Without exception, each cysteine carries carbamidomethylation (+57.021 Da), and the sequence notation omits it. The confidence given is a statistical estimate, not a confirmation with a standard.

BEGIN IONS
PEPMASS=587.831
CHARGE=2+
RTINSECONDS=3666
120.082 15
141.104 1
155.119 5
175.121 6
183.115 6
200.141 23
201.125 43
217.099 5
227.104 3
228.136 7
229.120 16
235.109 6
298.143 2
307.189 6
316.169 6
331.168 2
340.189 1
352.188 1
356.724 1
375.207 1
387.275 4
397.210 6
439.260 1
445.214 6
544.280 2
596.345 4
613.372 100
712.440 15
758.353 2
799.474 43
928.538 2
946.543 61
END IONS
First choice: N[Deamidated]IFSVPEIVR (99%)
Modified residues: deamidation on N1
Molecular formula: C54H87N13O16
Theoretical neutral mass: 1173.6394 Da
Share of listed intensity explained: 85%
Bonds covered: 6 of 9
Order taken from the database: N1-I2, P6-E7, I8-V9
Fragment ions: 120.082 = F immonium; 175.121 = y1; 201.125 = a2; 217.099 = internal-FS-H2O; 227.104 = internal-PE; 229.120 = b2; 235.109 = internal-FS; 307.189 = y5++; 340.189 = internal-PEI; 356.724 = y6++; 387.275 = y3; 439.260 = internal-VPEI; 445.214 = b4-H2O; 544.280 = b5-H2O; 596.345 = y5-NH3; 613.372 = y5; 712.440 = y6; 799.474 = y7; 928.538 = y8-H2O; 946.543 = y8

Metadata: This one is from Homo sapiens. Digestion: trypsin. The fragmentation method was HCD.